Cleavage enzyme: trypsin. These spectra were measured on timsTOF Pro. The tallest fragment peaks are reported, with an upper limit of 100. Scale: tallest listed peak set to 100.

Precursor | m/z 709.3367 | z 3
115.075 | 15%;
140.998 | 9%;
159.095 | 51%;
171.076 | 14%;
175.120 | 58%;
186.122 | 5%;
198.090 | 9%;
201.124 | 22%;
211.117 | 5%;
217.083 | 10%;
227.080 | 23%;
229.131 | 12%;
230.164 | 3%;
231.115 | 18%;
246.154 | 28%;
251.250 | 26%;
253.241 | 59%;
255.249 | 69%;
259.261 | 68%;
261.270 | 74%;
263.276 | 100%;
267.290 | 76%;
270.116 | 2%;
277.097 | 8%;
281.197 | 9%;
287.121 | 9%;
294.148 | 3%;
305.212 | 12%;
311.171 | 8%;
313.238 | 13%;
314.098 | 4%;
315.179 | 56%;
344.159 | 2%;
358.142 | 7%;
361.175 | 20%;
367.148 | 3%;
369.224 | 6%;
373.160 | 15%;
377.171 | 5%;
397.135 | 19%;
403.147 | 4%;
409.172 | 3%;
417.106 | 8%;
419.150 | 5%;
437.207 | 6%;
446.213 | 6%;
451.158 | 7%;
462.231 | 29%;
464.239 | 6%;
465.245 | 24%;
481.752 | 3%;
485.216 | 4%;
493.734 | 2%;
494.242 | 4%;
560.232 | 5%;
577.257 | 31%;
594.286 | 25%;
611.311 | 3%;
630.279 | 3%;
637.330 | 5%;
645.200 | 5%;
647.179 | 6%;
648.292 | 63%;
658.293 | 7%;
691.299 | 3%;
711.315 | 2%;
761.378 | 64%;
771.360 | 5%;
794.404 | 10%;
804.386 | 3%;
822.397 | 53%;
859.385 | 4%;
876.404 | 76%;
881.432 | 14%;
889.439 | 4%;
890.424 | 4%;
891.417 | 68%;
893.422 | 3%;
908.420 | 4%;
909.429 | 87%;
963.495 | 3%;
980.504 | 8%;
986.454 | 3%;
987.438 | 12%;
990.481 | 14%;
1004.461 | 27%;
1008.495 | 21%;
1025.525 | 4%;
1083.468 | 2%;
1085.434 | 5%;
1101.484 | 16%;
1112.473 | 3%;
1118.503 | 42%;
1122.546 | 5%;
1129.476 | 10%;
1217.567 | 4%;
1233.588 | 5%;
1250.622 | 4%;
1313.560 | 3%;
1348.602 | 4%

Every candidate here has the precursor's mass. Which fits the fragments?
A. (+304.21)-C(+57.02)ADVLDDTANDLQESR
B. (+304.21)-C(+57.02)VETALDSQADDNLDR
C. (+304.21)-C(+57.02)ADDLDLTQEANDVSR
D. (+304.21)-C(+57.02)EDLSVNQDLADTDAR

D - (+304.21)-C(+57.02)EDLSVNQDLADTDAR. b and y ions matched: 2 for A, 3 for B, 2 for C and 16 for D.

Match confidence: near certain
Peak labels: 175.120 [y1 +R] | 246.154 [y2 +A] | 462.231 [y4 +TD] | 577.257 [y5 +D] | 648.292 [y6 +A] | 761.378 [y7 +L] | 876.404 [y8 +D] | 1004.461 [y9 +Q] | 1118.503 [y10 +N] | 1217.567 [y11 +V] | 465.245 [b1 +(+304.21)-C(+57.02)] | 594.286 [b2 +E] | 822.397 [b4 +DL] | 909.429 [b5 +S] | 1008.495 [b6 +V] | 1122.546 [b7 +N] | 229.131 [y2-NH3] | 344.159 [y3-NH3] | 560.232 [y5-NH3] | 630.279 [y6-H2O] | 859.385 [y8-NH3] | 986.454 [y9-H2O] | 987.438 [y9-NH3] | 493.734 [y9-H2O^2] | 1101.484 [y10-NH3] | 691.299 [b3-H2O] | 804.386 [b4-H2O] | 891.417 [b5-H2O] | 990.481 [b6-H2O] | 1348.602 [b9-NH3] | 794.404 [a4] | 881.432 [a5] | 980.504 [a6] | 201.124 [LS internal] | 217.083 [DT internal] | 403.147 [ADTD internal] | 305.212 [whole tag]